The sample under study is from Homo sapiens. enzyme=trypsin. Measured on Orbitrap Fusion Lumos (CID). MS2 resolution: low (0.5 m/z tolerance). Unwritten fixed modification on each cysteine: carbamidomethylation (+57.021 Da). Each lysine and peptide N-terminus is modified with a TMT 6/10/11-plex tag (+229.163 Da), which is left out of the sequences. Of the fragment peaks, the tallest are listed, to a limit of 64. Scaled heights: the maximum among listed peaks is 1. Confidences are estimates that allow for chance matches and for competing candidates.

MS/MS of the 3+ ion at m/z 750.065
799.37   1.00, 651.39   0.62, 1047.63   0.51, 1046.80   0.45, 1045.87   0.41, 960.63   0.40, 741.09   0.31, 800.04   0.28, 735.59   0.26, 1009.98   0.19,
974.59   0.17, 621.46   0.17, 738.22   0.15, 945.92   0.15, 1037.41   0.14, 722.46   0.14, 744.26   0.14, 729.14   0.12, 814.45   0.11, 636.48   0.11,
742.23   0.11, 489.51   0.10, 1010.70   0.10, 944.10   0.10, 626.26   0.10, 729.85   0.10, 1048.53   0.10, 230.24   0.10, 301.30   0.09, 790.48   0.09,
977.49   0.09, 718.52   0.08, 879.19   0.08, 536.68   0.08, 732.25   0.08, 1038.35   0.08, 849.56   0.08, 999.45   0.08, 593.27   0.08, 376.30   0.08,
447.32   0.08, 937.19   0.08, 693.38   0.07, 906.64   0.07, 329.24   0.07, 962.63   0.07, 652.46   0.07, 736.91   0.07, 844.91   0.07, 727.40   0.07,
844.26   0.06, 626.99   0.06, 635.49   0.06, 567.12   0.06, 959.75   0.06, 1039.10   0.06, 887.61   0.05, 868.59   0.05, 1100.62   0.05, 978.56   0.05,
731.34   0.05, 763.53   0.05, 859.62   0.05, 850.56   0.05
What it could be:
1. VYEEVLSVTPNDGFAK, carrying a sodium ion in place of a proton (+21.982 Da) at an undetermined site [90%]
Organism: Homo sapiens
Observed mass: 2247.173 Da
Peak assignments: 301.30: a1+ | 329.24: b1+ | 376.30: y1+ | 447.32: y2+ | 593.27: a3+ | 621.46: b3+ | 651.39: y4+ | 652.46: y4+ M+1 | 732.25: b4-H2O+ | 741.09: y12-H2O++ | 744.26: prec-H2O+++ | 790.48: b12-H2O++ | 799.37: b12++ | 814.45: y13++ | 849.56: b5+ | 850.56: b5+ M+1 | 879.19: y14++ | 937.19: b15++ | 960.63: y15++ | 962.63: b6+ | 999.45: y7+ | 1100.62: y8+